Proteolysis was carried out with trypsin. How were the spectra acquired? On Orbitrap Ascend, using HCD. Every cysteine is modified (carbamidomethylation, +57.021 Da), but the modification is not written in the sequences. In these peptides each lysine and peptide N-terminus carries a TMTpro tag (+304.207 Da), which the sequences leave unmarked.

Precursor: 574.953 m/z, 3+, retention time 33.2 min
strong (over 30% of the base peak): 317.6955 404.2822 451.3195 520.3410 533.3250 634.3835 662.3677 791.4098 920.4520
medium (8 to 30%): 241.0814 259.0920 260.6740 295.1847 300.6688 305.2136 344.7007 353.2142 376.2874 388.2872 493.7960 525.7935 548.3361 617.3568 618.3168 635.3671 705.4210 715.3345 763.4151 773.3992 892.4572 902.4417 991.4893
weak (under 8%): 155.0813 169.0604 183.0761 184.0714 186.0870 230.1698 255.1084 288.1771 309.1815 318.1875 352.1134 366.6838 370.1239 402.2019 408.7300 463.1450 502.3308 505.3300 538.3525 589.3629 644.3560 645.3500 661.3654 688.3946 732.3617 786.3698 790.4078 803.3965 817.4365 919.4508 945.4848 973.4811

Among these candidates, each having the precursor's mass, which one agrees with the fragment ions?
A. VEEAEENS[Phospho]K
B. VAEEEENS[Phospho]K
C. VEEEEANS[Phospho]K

Option: C; peptide: VEEEEANS[Phospho]K. Number of matched b and y ions: 8 for A, 6 for B and 12 for C.

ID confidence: 99%
Explained peaks:
186.09 internal AN
241.08 internal EE-H2O
259.09 internal EE
260.67 y2-H3PO4 2+
305.21 whole tag
317.70 y3-H3PO4 2+
353.21 y4-H3PO4 2+
366.68 y3 2+
376.29 a1
402.20 y4 2+
404.28 b1
451.32 y1
505.33 a2
520.34 y2-H3PO4
533.33 b2
618.32 y2
644.36 b3-H2O
662.37 b3
705.42 y4-H3PO4
715.33 y3-NH3
732.36 y3
763.42 a4
773.40 b4-H2O
786.37 y4-NH3
791.41 b4
803.40 y4
892.46 a5
902.44 b5-H2O
920.45 b5
973.48 b6-H2O
991.49 b6